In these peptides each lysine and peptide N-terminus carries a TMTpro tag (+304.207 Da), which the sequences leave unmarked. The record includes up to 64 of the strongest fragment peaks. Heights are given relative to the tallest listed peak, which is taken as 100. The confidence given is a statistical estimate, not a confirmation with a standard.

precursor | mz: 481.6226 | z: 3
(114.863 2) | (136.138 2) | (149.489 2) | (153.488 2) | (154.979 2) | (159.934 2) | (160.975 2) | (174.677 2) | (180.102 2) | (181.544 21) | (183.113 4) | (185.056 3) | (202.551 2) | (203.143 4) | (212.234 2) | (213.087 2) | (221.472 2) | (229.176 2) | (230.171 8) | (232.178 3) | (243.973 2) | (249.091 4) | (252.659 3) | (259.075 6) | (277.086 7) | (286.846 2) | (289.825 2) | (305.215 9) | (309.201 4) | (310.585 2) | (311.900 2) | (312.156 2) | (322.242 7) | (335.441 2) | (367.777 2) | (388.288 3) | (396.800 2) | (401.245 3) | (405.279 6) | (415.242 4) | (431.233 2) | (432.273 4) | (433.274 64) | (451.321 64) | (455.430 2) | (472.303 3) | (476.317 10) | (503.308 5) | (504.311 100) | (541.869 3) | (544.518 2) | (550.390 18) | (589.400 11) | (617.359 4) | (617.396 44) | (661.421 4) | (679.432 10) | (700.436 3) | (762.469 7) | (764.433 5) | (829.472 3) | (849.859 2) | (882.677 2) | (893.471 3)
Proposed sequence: QALM[Oxidation]EVK 99%
Mods: oxidation on M4
Theoretical neutral mass: 1441.8460 Da
Precursor error: -0.0 ppm
Organism: Mus musculus
Neutral mass: 1441.846 Da
Fragment ions: int. M[Oxidation]E-CO 249.091, int. M[Oxidation]E-H2O 259.075, int. M[Oxidation]E 277.086, cleaved tag 305.215, a1 405.279, b1 433.274, y1 451.321, a2 476.317, b2 504.311, y2 550.390, a3 589.400, b3 617.396, y3-H2O 661.421, y3 679.432, b4-CH4SO 700.436, y4-CH4SO 762.469, b4 764.433, b5-CH4SO 829.472, b5 893.471

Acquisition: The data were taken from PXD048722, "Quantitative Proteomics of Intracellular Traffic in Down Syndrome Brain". Source organism: Mus musculus. The sample: strain: Ts65Dn x B6C3F1 offspring; material: cerebral cortex synaptic fraction; extract: Triton-insoluble synaptic fraction. Peptides were generated by digestion with trypsin. Mass spectrometer used: Orbitrap Fusion.